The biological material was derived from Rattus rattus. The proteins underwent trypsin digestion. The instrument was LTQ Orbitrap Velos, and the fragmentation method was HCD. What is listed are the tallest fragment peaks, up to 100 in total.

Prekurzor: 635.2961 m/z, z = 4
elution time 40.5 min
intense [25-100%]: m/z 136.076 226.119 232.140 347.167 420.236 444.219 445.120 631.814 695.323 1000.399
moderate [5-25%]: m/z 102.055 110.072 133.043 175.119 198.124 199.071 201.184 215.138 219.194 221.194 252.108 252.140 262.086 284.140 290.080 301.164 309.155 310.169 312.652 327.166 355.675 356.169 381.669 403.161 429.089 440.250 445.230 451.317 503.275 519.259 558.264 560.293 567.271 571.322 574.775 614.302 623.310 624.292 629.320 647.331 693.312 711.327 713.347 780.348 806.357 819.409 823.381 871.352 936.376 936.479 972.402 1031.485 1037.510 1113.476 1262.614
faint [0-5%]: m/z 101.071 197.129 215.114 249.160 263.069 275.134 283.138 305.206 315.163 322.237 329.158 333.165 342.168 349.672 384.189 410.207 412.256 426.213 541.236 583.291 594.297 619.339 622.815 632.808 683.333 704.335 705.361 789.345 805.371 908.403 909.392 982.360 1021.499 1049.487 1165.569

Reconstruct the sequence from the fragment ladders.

The uncharged mass of the precursor at m/z 635.2961 (4+) is 2537.155 Da.

y series, read from the C-terminus, beginning at water plus a proton (19.018):
y1 175.119: +156.101 = R
y2 232.140: +57.021 = G
y3 347.167: +115.027 = perhaps D
y4 444.219: +97.052 = P
y5 558.264: +114.045 = N
y6 695.323: +137.059 = H
y7 823.381: +128.058 = Q
y9 1037.510: +214.129 = a gap that may be L/I + T (this step gives no order)
y10 1165.569: +128.059 = Q
y11 1262.614: +97.045 = P
Going from the last y ion to the whole peptide (MH+): 1275.55 = residues left unassigned

b fragments, read from the N-terminus, starting with one proton (1.007):
b1 420.236: +419.229 = D with the terminal +304.21
b2 567.271: +147.035 = M(+15.99)
b3 624.292: +57.021 = G
b4 711.327: +87.035 = S
b5 871.352: +160.025 = C(+57.02)
b6 1000.399: +129.047 = E
b7 1113.476: +113.077 = L/I

From b 1113.476, y 1262.614 and the neutral mass: 163.08 = Y

Reading, N- to C-terminus: (itraq8)-DM(ox)GSC(cam)ELYPQ[214.129 Da]QHNP[115.027 Da]GR (unresolved stretches are given as masses). L = Leu or Ile.

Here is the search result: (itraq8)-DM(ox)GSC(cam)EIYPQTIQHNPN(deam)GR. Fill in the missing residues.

TI weighs 214.132, for the gap of 214.129.
N(deam) weighs 115.027, for the gap of 115.027.
Peptide mass: 2537.158 Da (calculated).

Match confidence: 0.99
Assigned peaks: 232.140 (y2), 136.076 (imm(Y)), 420.236 (b1), 444.219 (y4), 226.119 (PQ internal), 1000.399 (b6), 347.167 (y3), 631.814 (y11²⁺), 695.323 (y6), 624.292 (b3), 290.080 (C(cam)E internal), 327.166 (PQT internal), 711.327 (b4), 1037.510 (y9), 823.381 (y7), 133.043 (imm(C(cam))), 693.312 (b4-H2O), 567.271 (b2), 558.264 (y5), 713.347 (y12²⁺), 175.119 (y1), 309.155 (PQT-H2O internal), 806.357 (y7-NH3), 198.124 (PQ-CO internal), 102.055 (imm(E)), 215.138 (TI internal), 871.352 (b5), 1262.614 (y11), 574.775 (y10-NH3²⁺), 560.293 (b3-CH4SO), 110.072 (imm(H)), 1113.476 (b7), 623.310 (y11-NH3²⁺), 519.259 (y9²⁺), 445.230 (y4+i), 503.275 (b2-CH4SO), 403.161 (C(cam)EI internal), 262.086 (C(cam)E-CO internal), 252.108 (HN internal), 647.331 (b4-CH4SO), 972.402 (a6), 440.250 (PQTI internal), 705.361 (PQTIQH internal), 1165.569 (y10), 622.815 (y11-H2O²⁺), 101.071 (imm(Q)), 197.129 (TI-H2O internal), 275.134 (y7³⁺), 1049.487 (b7-CH4SO), 215.114 (y2-NH3), 683.333 (a4), 541.236 (y5-NH3), 329.158 (y3-H2O), 426.213 (y4-H2O), 583.291 (y10²⁺), 704.335 (y12-H2O²⁺)